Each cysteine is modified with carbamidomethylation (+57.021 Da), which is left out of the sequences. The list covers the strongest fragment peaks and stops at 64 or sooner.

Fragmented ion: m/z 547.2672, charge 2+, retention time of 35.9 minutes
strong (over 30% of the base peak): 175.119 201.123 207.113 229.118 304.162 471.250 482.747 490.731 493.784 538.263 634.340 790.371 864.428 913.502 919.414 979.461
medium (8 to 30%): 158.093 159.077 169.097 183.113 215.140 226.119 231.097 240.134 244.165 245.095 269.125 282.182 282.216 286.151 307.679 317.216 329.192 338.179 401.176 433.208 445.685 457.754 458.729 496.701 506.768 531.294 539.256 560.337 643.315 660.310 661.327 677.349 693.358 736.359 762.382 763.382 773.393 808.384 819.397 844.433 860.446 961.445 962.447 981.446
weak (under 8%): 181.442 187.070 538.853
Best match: ERDFIEER, probability 0.99
Theoretical neutral mass: 1092.5200 Da
Precursor mass error: -0.1 ppm
Share of listed intensity explained: 40%
Cleavages seen: 6 of 7
From protein: DNA-directed RNA polymerase subunit beta (rpoB, O67762)
Location: 306-313
Organism: Aquifex aeolicus
Ion assignments: [(158.093, "y1-17"), (175.119, "y1"), (269.125, "b2-17"), (286.151, "b2"), (304.162, "y2"), (338.179, "y5-18^2"), (401.176, "b3"), (433.208, "y3"), (482.747, "y7^2"), (538.263, "precursor-18^2"), (643.315, "b5-18"), (661.327, "b5"), (693.358, "y5"), (762.382, "a6"), (790.371, "b6"), (808.384, "y6"), (919.414, "b7")]
Likely co-fragmented peptide: IDTETAESVK (2+), giving b2 229.118, y6 634.340, y7 763.382, y8 864.428, y9 979.461

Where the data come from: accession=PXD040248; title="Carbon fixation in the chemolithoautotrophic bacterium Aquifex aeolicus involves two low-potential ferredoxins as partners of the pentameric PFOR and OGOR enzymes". Organism(s): Aquifex aeolicus. Sample conditions: strain: VF5; material: cells; medium: SME mineral medium with thiosulfate under H2/CO2; time: late exponential phase; extract: total protein extract (5% SDS), S-Trap digestion. enzyme=trypsin. How were the spectra acquired? On Q Exactive, using HCD.